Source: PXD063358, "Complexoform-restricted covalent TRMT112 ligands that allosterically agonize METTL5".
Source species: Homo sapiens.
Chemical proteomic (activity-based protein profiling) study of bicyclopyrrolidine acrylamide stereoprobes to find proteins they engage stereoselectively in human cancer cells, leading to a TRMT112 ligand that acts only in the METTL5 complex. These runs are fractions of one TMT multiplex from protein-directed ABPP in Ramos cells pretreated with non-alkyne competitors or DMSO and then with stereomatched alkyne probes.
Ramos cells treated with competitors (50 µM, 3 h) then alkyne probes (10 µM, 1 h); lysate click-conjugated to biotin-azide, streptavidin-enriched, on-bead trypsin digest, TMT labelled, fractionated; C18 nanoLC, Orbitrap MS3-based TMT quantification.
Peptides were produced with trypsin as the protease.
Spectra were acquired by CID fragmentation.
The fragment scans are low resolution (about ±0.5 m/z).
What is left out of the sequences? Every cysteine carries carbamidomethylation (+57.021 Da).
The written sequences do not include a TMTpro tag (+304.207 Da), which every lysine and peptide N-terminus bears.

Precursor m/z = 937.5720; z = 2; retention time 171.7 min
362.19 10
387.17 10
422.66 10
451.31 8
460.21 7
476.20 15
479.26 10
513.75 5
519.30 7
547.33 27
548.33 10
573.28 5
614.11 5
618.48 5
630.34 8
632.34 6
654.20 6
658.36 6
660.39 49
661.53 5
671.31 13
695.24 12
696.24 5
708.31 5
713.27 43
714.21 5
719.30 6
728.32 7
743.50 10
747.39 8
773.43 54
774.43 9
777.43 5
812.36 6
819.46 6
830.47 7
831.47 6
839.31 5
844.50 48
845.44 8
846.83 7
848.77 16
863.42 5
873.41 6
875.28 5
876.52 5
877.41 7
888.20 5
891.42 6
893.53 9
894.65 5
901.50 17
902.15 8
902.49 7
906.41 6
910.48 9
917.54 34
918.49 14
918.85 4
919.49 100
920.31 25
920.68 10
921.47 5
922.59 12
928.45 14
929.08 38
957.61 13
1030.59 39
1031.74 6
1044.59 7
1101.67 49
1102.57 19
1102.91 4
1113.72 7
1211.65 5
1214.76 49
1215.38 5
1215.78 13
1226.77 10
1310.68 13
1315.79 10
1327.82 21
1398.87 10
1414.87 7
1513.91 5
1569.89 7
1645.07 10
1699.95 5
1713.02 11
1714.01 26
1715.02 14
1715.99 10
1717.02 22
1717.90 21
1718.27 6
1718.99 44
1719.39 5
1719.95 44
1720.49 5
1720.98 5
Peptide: GNALLALSSLAVVVSR
Conf.: secure, 99%
Chemical formula: C77[13C]7H149N21[15N]2O24; Calculated mass: 1873.1321 Da; Mass error: -1.4 ppm; Bonds covered: 14 of 15; Precursor neutral mass: 1873.129 Da; Residues whose order the peaks leave open: V14-S15
Peak annotations: 460.21 -> y4+, 630.34 -> y6+ +AV, 743.50 -> y7+ +L, 830.47 -> y8+ +S, 917.54 -> y9+ +S, 1030.59 -> y10+ +L, 1101.67 -> y11+ +A, 1214.76 -> y12+ +L, 1327.82 -> y13+ +L, 1398.87 -> y14+ +A, 362.19 -> b1+ +G, 476.20 -> b2+ +N, 547.33 -> b3+ +A, 660.39 -> b4+ +L, 773.43 -> b5+ +L, 844.50 -> b6+ +A, 957.61 -> b7+ +L, 1044.59 -> b8+ +S, 1315.79 -> b11+ +SLA, 1414.87 -> b12+ +V, 1513.91 -> b13+ +V, 1699.95 -> b15+ +VS, 1113.72 -> b9-H2O+, 1226.77 -> b10-H2O+, 519.30 -> a3+, 632.34 -> a4+, 928.45 -> precursor-H2O++, 548.33 -> b3+ M+1, 661.53 -> b4+ M+1, 774.43 -> b5+ M+1, 845.44 -> b6+ M+1, 918.49 -> y9+ M+1, 1031.74 -> y10+ M+1, 1102.57 -> y11+ M+1